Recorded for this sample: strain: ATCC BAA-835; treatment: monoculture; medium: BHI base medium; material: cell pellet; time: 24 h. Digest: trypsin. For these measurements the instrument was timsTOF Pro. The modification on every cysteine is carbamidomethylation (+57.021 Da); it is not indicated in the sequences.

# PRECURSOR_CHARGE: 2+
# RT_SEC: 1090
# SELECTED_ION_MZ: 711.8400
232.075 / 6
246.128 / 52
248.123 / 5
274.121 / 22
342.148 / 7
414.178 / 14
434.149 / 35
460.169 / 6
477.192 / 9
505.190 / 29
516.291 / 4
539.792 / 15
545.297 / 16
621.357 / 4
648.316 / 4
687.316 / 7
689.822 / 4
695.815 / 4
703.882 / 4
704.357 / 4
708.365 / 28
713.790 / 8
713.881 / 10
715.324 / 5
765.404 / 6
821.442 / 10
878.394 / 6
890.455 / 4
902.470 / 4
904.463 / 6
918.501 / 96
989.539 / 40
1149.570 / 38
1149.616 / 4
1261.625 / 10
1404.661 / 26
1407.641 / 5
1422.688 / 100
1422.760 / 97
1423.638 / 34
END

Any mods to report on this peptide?
Nope.

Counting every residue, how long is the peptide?
11 residues in total.

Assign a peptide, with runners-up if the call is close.
#1 CICAPLYQELR (probable, 90%)

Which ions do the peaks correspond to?
1422.688 → precursor+
918.501 → y7+
246.128 → a2+
989.539 → y8+
1149.570 → y9+
434.149 → b3+
505.190 → b4+
708.365 → y5+
274.121 → b2+
545.297 → y4+
821.442 → y6+
477.192 → a4+
878.394 → b7+
232.075 → CA internal
715.324 → b6+

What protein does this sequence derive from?
Bifunctional purine biosynthesis protein PurH (purH, B2URE6), residues 205 to 215.